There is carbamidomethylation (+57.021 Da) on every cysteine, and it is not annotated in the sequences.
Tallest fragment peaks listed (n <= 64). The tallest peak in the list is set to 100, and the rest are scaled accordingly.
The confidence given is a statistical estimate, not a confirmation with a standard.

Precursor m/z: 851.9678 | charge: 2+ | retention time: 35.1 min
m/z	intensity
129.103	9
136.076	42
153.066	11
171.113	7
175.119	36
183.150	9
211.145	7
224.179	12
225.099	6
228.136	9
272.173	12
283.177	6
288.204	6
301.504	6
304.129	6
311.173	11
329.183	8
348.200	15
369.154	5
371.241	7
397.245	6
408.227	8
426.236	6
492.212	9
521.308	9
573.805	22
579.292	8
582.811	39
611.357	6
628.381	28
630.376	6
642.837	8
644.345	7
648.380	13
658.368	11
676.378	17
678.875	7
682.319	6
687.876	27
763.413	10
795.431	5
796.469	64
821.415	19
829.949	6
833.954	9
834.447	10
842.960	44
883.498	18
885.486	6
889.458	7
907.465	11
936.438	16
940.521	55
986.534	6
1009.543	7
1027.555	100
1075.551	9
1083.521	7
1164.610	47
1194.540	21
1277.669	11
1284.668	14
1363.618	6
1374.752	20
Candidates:
#1 LGGTPLHSGSPAPGSVLR - confident
Mods: none | Elemental formula: C74H123N23O23 | Monoisotopic mass: 1701.9162 Da | Mass error: +2.8 ppm | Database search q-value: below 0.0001 | Precursor neutral mass: 1701.921 Da | Order not fixed by the main ion series: P11-A12, P13-V16
Marked peaks:
129.103	9	unassigned
136.076	42	unassigned
153.066	11	unassigned
171.113	7	b2+
175.119	36	y1+
183.150	9	PL-CO internal
211.145	7	PL internal
224.179	12	unassigned
225.099	6	HS internal
228.136	9	b3+
272.173	12	unassigned
283.177	6	unassigned
288.204	6	y2+
301.504	6	unassigned
304.129	6	unassigned
311.173	11	b4-H2O+
329.183	8	b4+
348.200	15	unassigned
369.154	5	HSGS internal
371.241	7	unassigned
397.245	6	unassigned
408.227	8	b5-H2O+
426.236	6	b5+
492.212	9	unassigned
521.308	9	b6-H2O+
573.805	22	y12-H2O++
579.292	8	PLHSGS internal
582.811	39	y12++
611.357	6	y6-NH3+
628.381	28	y6+
630.376	6	unassigned
642.837	8	unassigned
644.345	7	unassigned
648.380	13	a7+
658.368	11	b7-H2O+
676.378	17	b7+
678.875	7	y14-H2O++
682.319	6	unassigned
687.876	27	y14++
763.413	10	b8+
795.431	5	y17++
796.469	64	y8+
821.415	19	unassigned
829.949	6	unassigned
833.954	9	unassigned
834.447	10	unassigned
842.960	44	p-H2O++
883.498	18	y9+
885.486	6	unassigned
889.458	7	b10-H2O+
907.465	11	b10+
936.438	16	unassigned
940.521	55	y10+
986.534	6	unassigned
1009.543	7	y11-H2O+
1027.555	100	y11+
1075.551	9	b12+
1083.521	7	unassigned
1164.610	47	y12+
1194.540	21	unassigned
1277.669	11	unassigned
1284.668	14	unassigned
1363.618	6	unassigned
1374.752	20	y14+

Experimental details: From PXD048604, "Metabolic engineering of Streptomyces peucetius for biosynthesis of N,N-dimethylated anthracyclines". Biological source: Streptomyces peucetius subsp. caesius. enzyme=trypsin. Which instrument and fragmentation? Q Exactive HF and HCD.